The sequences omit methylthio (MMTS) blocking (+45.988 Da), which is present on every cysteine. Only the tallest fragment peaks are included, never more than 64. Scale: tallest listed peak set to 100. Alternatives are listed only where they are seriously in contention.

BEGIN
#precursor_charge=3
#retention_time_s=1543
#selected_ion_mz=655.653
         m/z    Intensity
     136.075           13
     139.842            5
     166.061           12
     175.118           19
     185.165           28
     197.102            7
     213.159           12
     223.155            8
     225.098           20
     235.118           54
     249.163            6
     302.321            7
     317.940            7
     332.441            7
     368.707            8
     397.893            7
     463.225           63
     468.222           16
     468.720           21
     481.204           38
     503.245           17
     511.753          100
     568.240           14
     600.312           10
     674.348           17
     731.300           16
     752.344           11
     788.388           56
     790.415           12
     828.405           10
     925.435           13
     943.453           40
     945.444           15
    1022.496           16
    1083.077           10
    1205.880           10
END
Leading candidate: VLYSHIDDPHNQEIER
P(correct): 90%
Other candidates: none
Chemical formula: C85H129N25O29; Protein's organism: Diaphorina citri; Neutral mass: 1963.937 Da
Matched peaks: 136.075 [Imm-Y]; 175.118 [y1]; 185.165 [a2]; 197.102 [int SH-CO]; 213.159 [b2]; 225.098 [int SH]; 235.118 [int PH]; 463.225 [y7++]; 481.204 [int HIDD]; 503.245 [y8-NH3++]; 511.753 [y8++]; 600.312 [b5]; 674.348 [y5]; 788.388 [y6]; 925.435 [y7]; 943.453 [b8]; 1022.496 [y8]

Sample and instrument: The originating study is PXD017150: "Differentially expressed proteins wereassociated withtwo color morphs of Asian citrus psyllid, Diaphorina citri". Source species: Diaphorina citri. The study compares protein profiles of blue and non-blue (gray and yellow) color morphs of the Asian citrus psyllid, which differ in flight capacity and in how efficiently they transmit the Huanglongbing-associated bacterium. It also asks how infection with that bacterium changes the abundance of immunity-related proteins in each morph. The proteins had been digested by trypsin. The peptides were measured on Q Exactive.